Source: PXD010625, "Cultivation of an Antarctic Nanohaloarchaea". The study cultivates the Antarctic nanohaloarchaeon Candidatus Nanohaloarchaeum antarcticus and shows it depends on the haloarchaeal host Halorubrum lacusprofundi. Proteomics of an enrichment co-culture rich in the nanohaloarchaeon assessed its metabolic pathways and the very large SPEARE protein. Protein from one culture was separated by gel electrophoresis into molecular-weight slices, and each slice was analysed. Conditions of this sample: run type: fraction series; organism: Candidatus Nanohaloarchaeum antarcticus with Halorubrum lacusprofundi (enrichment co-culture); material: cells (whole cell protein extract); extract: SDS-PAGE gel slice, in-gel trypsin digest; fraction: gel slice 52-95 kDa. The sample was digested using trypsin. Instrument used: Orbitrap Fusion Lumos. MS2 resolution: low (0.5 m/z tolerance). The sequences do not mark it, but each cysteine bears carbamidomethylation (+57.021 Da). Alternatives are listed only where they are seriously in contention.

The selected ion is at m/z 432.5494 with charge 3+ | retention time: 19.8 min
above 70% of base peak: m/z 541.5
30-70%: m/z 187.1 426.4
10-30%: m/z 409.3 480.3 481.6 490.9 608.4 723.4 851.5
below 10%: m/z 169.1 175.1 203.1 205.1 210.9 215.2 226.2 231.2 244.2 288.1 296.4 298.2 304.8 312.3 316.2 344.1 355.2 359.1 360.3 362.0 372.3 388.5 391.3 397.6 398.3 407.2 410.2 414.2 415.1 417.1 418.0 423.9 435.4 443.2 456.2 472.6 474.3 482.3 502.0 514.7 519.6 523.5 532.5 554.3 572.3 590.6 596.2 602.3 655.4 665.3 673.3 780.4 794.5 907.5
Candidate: DVTEGADKAPHR [0.99]
Formula: C53H86N18O20; Calculated monoisotopic mass: 1294.6266 Da; Error: -0.2 ppm; Cleavages seen: 10 of 11; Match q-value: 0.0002; Neutral mass: 1294.626 Da; Order taken from the database: D1-V2
Identified fragments:
- 175.1: y(1)+
- 312.3: y(2)+
- 409.3: y(3)+
- 480.3: y(4)+
- 608.4: y(5)+
- 304.8: y(5)++
- 723.4: y(6)+
- 794.5: y(7)+
- 851.5: y(8)+
- 426.4: y(8)++
- 490.9: y(9)++
- 541.5: y(10)++
- 215.2: b(2)+
- 298.2: b(3)-H2O+
- 187.1: a(2)+
- 288.1: a(3)+
- 474.3: a(5)+
- 410.2: y(3)+ isotope